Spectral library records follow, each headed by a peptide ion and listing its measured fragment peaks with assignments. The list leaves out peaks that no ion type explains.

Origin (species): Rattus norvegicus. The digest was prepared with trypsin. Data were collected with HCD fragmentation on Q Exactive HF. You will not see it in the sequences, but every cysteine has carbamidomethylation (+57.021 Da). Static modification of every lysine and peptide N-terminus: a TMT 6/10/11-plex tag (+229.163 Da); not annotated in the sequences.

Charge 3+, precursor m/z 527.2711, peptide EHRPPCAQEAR
101.071 -> 10 Q immonium;
110.072 -> 30 H immonium;
112.087 -> 18 R-NH3 immonium;
157.110 -> 7 y1-H2O+;
158.092 -> 21 y1-NH3+;
175.119 -> 48 y1+;
230.169 -> 22 intact tag;
246.156 -> 100 y2+;
326.692 -> 9 b3++;
359.213 -> 23 b1+;
464.719 -> 25 y8++;
603.303 -> 13 b8++;
611.299 -> 12 y10++;
611.797 -> 14 y10++ isotope;
635.346 -> 22 b3-NH3+;
667.827 -> 54 b9++;
831.378 -> 16 y7+
Certainty: secure, 99%

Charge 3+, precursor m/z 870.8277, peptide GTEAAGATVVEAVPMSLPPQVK
201.105 -> 4 internal PM-CO;
229.099 -> 4 internal PM;
229.118 -> 10 internal VE;
230.170 -> 12 intact tag;
298.122 -> 12 internal PMS-H2O;
300.155 -> 7 internal VEA;
316.134 -> 9 internal PMS;
328.188 -> 4 internal VVE;
350.732 -> 5 y4++;
376.276 -> 16 y1+;
399.258 -> 36 y5++;
422.241 -> 4 internal PPQV;
475.344 -> 6 y2+;
588.324 -> 3 b4+;
603.403 -> 6 y3+;
613.366 -> 5 y9++;
659.358 -> 6 b5+;
700.458 -> 13 y4+;
716.382 -> 4 b6+;
787.417 -> 12 b7+;
797.510 -> 100 y5+;
888.463 -> 16 b8+;
910.598 -> 5 y6+;
969.519 -> 5 b9-H2O+;
987.533 -> 19 b9+;
997.631 -> 4 y7+;
1086.601 -> 7 b10+;
1215.644 -> 6 b11+;
1225.719 -> 38 y9+;
1286.681 -> 13 b12+;
1385.749 -> 16 b13+
Certainty: secure, 99%

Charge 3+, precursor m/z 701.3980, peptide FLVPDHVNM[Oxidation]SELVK
102.055 -> 8 E immonium;
110.072 -> 100 H immonium;
120.081 -> 14 F immonium;
230.171 -> 37 intact tag;
262.086 -> 6 internal NM[Oxidation];
350.148 -> 5 internal PDH;
376.276 -> 68 y1+;
469.770 -> 71 b6++;
475.345 -> 36 y2+;
490.320 -> 14 b2+;
519.304 -> 19 b7++;
576.326 -> 27 b8++;
588.432 -> 29 y3+;
589.394 -> 48 b3+;
649.840 -> 9 b9++;
680.063 -> 20 parent-CH4SO+++;
684.354 -> 6 b10-H2O++;
693.353 -> 8 b10++;
695.394 -> 10 parent-H2O+++;
695.725 -> 16 parent-NH3+++;
757.395 -> 5 y11++;
757.886 -> 10 b11++;
801.474 -> 68 b5+;
804.505 -> 32 y5+;
887.544 -> 14 y6-CH4SO+;
938.532 -> 14 b6+;
951.539 -> 6 y6+;
1001.586 -> 34 y7-CH4SO+;
1065.583 -> 15 y7+
Certainty: secure, 99%